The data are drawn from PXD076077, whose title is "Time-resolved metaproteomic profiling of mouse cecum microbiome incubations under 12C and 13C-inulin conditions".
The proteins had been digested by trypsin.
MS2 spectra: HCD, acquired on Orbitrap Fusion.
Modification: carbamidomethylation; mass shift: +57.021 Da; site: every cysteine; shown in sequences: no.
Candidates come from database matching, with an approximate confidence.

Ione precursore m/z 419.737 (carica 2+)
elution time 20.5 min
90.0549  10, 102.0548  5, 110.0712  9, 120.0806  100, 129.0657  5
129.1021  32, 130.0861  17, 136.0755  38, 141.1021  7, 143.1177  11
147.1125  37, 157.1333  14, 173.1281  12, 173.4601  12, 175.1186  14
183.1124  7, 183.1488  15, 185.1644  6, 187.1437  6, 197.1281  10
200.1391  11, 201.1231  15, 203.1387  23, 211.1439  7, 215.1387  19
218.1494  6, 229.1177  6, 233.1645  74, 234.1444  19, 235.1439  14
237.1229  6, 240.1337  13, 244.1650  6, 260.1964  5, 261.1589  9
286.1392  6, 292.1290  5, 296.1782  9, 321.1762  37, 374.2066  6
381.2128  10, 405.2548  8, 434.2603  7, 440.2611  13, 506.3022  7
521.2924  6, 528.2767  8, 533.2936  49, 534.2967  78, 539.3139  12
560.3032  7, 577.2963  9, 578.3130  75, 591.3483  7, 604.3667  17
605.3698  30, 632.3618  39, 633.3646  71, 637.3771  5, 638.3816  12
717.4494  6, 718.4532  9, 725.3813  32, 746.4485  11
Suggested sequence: LFGSISSK
Reliability: likely
Not ruled out: LFGSVTSK (long shot)
Assignments (top candidate): [(147.1125, "y1"), (234.1444, "y2"), (321.1762, "y3"), (434.2603, "y4"), (521.2924, "y5"), (578.3130, "y6"), (725.3813, "y7"), (261.1589, "b2"), (129.1021, "y1-H2O"), (130.0861, "y1-NH3"), (560.3032, "y6-H2O"), (233.1645, "a2"), (292.1290, "internal FGS"), (120.0806, "immonium F")]